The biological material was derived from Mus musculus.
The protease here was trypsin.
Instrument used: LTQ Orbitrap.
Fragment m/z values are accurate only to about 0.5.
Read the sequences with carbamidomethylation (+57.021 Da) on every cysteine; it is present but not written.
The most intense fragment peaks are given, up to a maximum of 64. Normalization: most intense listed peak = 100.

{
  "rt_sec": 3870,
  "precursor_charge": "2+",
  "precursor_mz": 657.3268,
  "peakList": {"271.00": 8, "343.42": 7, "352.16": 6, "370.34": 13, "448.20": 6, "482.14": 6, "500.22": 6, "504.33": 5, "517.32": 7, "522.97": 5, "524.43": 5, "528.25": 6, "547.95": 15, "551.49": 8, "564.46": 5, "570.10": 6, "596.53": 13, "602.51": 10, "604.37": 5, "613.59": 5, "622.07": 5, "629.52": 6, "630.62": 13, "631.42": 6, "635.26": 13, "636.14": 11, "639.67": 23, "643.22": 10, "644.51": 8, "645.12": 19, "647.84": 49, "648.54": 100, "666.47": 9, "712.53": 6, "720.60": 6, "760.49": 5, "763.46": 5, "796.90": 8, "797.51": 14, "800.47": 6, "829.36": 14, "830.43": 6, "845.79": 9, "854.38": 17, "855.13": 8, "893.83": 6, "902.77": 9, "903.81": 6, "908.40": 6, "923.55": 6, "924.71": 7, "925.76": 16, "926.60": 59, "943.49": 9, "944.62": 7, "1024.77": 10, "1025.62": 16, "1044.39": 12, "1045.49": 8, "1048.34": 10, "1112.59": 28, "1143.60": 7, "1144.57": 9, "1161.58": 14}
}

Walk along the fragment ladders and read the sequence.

The precursor m/z of 657.3268 at charge 2+ translates to a neutral mass of 1312.639 Da.

y series read C-terminus first; origin at water plus a proton (19.018):
y(n) 551.49: +532.47 = unidentified residues
y(n) 666.47: +114.98 = D
y(n) 797.51: +131.04 = M
y(n) 926.60: +129.09 = E
y(n) 1025.62: +99.02 = V
y(n) 1112.59: +86.97 = S
Between the last y ion and the whole peptide (MH+): 201.06 = maybe N + S; order not shown

The b series is read from the N-terminus and starts from a proton (1.007):
b(n) 517.32: +516.31 = unidentified residues
b(n) 763.46: +246.14 = maybe D + M, or F + V, or M(+15.99) + V; order not shown
b(n) 1048.34: +284.88 = maybe E + R, or V + W; order not shown
b(n) 1161.58: +113.24 = L/I
From the last b ion up to MH+ less water: 134.06 = unidentified residues

Putting the steps together: [201.06]SVEMD[284.88]L[134.06]. This is not a full sequence. L = Leu or Ile.

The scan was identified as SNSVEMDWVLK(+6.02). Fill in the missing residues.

201.06 = SN (calculated 201.075)
284.88 = WV (calculated 285.148)
134.06 = K(+6.02) (calculated 134.115)
The peptide's calculated mass is 1312.643 Da.

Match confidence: firm, 99%
Interpreted peaks: b4-H2O at 370.34; b5-NH3 at 500.22; b5 at 517.32; y4 at 551.49; precursor-H2O++ at 648.54; y5 at 666.47; b7 at 763.46; y6 at 797.51; y7-H2O at 908.40; y7 at 926.60; y8 at 1025.62; b9 at 1048.34; y9 at 1112.59; b10-H2O at 1143.60; b10-NH3 at 1144.57; b10 at 1161.58